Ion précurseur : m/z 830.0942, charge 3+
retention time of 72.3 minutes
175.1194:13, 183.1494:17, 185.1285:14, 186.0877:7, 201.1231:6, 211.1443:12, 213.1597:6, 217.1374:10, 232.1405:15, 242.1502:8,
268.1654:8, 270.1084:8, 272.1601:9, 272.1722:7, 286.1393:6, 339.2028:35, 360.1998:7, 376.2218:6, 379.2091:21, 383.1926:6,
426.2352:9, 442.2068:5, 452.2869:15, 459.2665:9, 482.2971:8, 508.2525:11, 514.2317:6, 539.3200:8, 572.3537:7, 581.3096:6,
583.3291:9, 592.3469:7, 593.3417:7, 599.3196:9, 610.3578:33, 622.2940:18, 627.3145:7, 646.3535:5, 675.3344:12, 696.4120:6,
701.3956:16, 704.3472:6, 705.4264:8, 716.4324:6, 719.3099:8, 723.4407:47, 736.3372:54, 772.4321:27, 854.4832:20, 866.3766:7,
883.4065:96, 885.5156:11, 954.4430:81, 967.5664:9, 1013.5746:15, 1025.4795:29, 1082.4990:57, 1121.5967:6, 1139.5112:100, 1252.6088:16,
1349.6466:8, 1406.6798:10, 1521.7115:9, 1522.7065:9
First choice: IASPLQIMIDGPLGGAAFNNEFGR 99%
PTMs: none; Formula: C111H174N30O33S; Bonds covered: 20 of 23; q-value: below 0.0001; Protein: Phosphoribosylformylglycinamidine synthase (purL, Q0KBH8); Protein positions: 385-408; Neutral mass: 2487.261 Da; Order not shown by the fragments: I1-A2, P4-L5, L13-G14
Peak labels:
175.1194 y1
183.1494 int. PL-CO
185.1285 b2
186.0877 int. GGA
211.1443 int. PL
232.1405 y2
242.1502 int. LQ
268.1654 int. GPL
270.1084 int. DGP
272.1601 b3
286.1393 int. IDG
339.2028 int. PLQ
379.2091 y3
383.1926 int. IDGP
426.2352 int. SPLQ
442.2068 y7^2
452.2869 int. PLQI
482.2971 b5
508.2525 y4
583.3291 int. PLQIM
592.3469 b6-H2O
610.3578 b6
622.2940 y5
675.3344 y13^2
696.4120 int. PLQIMI
705.4264 b7-H2O
719.3099 y6-NH3
723.4407 b7
736.3372 y6
854.4832 b8
866.3766 y7-NH3
883.4065 y7
954.4430 y8
967.5664 b9
1025.4795 y9
1082.4990 y10
1121.5967 b11-H2O
1252.6088 y12
1406.6798 y14
1521.7115 y15
1522.7065 y15 isotope

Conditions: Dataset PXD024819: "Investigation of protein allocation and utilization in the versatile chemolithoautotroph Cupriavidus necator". The sample was sourced from Cupriavidus necator H16. The sample: strain: H16 (DSM 428); genome: GCA_000009285.2; material: whole cells; setting: chemostat steady state; medium: minimal medium, ammonium limitation (fructose carbon source); dilution rate: 0.25 per hour. Proteolysis was carried out with trypsin. Acquisition: HCD on Q Exactive HF.